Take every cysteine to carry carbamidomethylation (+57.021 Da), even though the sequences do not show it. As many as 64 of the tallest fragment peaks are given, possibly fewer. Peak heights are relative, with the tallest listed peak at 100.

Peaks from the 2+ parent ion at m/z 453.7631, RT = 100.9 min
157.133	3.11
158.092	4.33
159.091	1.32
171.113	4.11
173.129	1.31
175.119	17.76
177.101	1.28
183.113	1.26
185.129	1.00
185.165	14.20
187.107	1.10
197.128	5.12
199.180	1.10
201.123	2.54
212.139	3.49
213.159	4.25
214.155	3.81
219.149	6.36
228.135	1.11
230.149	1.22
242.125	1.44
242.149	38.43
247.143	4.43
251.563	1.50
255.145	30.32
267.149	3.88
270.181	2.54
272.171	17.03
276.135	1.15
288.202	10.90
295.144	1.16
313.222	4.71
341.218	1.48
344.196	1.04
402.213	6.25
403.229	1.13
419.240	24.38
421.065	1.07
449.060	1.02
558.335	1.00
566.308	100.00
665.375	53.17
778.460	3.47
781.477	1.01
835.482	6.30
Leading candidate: AGLVFFPR (low, 50%) or AGIVFFPR (low, 50%)
Ions assigned, taking the likeliest candidate:
158.092 → y1-NH3
171.113 → int. GL
175.119 → y1
185.165 → int. LV-CO
213.159 → int. LV
214.155 → a3
219.149 → int. VF-CO
242.149 → b3
247.143 → int. VF
255.145 → y2-NH3
267.149 → int. FF-CO
270.181 → int. GLV
272.171 → y2
295.144 → int. FF
313.222 → a4
341.218 → b4
402.213 → y3-NH3
419.240 → y3
566.308 → y4
665.375 → y5
778.460 → y6
835.482 → y7

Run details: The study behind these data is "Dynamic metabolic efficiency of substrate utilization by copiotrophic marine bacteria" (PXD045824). The study's record names Alteromonas macleodii and Ruegeria pomeroyi DSS-3. Experimental condition: strain: DSS-3; material: cells; medium: acetate. Protease for the digest: trypsin. Data were collected on Orbitrap Fusion.